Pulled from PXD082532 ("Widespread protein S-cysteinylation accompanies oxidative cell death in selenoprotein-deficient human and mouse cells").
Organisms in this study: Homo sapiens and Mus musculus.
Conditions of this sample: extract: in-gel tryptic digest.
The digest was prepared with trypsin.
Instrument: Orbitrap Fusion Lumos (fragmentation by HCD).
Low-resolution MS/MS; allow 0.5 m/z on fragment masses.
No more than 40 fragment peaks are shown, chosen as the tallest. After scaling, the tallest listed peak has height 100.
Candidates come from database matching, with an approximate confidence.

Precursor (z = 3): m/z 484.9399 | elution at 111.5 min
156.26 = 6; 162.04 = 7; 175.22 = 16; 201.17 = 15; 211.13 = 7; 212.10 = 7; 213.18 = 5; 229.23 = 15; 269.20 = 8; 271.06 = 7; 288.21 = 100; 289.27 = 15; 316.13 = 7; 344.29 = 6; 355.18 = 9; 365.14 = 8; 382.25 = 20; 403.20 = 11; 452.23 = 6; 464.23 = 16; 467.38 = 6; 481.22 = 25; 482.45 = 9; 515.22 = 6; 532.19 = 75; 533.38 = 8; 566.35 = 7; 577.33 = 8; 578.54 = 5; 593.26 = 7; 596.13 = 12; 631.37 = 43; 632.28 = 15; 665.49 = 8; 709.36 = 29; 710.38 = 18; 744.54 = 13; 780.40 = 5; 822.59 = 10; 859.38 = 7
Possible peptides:
* NPGLVLDIVEDLR 0.99
Modifications: none
Molecular formula: C64H109N17O21
Cleavages seen: 11 of 12
Precursor neutral mass: 1451.798 Da
Order not shown by the fragments: N1-P2
Ions assigned: 175.22 -> y(1), 212.10 -> b(2), 269.20 -> b(3), 288.21 -> y(2), 316.13 -> y(5)++, 355.18 -> b(7)++, 365.14 -> b(4)-NH3, 382.25 -> b(4), 403.20 -> y(3), 464.23 -> b(5)-NH3, 481.22 -> b(5), 515.22 -> y(4)-NH3, 532.19 -> y(4), 533.38 -> y(4) iso1, 631.37 -> y(5), 632.28 -> y(5) iso1, 709.36 -> b(7), 744.54 -> y(6), 822.59 -> b(8), 859.38 -> y(7)